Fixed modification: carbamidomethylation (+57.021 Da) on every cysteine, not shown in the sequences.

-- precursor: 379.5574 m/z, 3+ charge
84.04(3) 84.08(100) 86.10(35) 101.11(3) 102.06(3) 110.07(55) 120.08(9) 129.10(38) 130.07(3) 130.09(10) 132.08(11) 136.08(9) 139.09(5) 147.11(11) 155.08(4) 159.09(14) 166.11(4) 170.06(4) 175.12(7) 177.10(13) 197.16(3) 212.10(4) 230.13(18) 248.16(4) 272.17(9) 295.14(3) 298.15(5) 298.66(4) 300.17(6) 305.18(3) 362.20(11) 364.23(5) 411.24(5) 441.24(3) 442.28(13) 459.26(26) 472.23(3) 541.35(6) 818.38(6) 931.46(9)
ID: KWLLHPGGTK (very strong, 99%)
PTMs: none; Calculated mass: 1135.6502 Da; Share of listed intensity explained: 78%; Bonds covered: 6 of 9; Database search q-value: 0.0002
Fragment assignments: immonium K-NH3 = 84.08, immonium H = 110.07, y1-H2O = 129.10, immonium L/I = 86.10, y5 = 459.26, y5(2+) = 230.13, immonium W = 159.09, y4 = 362.20, y1 = 147.11, y1-NH3 = 130.09, int(WL-CO) = 272.17, int(WL) = 300.17, b4 = 541.35, b2-NH3 = 298.15, b3-NH3 = 411.24, int(LLH) = 364.23, y6(2+) = 298.66, int(PG) = 155.08, y2 = 248.16, int(PGG) = 212.10, a1 = 101.11, y5-H2O = 441.24, y3 = 305.18

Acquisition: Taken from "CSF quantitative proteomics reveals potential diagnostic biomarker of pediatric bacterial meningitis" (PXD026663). The sample was taken from Homo sapiens. Recorded for this sample: material: cerebrospinal fluid. Digested with trypsin. Run on Q Exactive. Fragment m/z values are singly charged equivalents where a charge could be assigned, and as recorded otherwise.